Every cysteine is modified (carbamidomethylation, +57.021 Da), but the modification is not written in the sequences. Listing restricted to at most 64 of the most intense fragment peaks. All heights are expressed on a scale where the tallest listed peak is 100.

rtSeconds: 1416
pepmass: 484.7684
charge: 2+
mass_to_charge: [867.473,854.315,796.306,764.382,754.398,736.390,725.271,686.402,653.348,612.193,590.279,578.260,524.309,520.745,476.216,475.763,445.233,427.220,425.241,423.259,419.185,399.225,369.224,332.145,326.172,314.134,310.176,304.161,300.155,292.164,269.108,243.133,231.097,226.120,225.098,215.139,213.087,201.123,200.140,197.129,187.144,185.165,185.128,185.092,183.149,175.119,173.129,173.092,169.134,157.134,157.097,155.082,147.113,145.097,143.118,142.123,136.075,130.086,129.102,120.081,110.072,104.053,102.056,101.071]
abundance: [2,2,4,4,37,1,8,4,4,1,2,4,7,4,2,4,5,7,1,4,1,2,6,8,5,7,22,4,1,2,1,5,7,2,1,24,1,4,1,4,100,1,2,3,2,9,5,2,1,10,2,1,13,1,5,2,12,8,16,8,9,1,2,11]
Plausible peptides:
#1 TLTETIYK (very strong, 99%)
Modified residues: none; Elemental formula: C44H73N9O15; Calculated monoisotopic mass: 967.5226 Da; Species: Homo sapiens; Observed mass: 967.522 Da
Explained peaks:
y(1) 147.113
y(2) 310.176
y(3) 423.259
y(4) 524.309
y(5) 653.348
y(6) 754.398
y(7) 867.473
b(2) 215.139
b(4) 445.233
y(1)-18 129.102
y(1)-17 130.086
y(2)-18 292.164
y(6)-18 736.390
y(7)-18^2 425.241
b(2)-18 197.129
b(4)-18 427.220
a(2) 187.144
precursor-18^2 475.763
int TE-18 213.087
int TE 231.097
int TET-18 314.134
int TET 332.145
imm(E) 102.056
imm(Y) 136.075

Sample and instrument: Organism of origin: Homo sapiens. Sample conditions: strain: U2OS; material: cells. Protein digestion was performed with trypsin. MS/MS acquired on Q Exactive.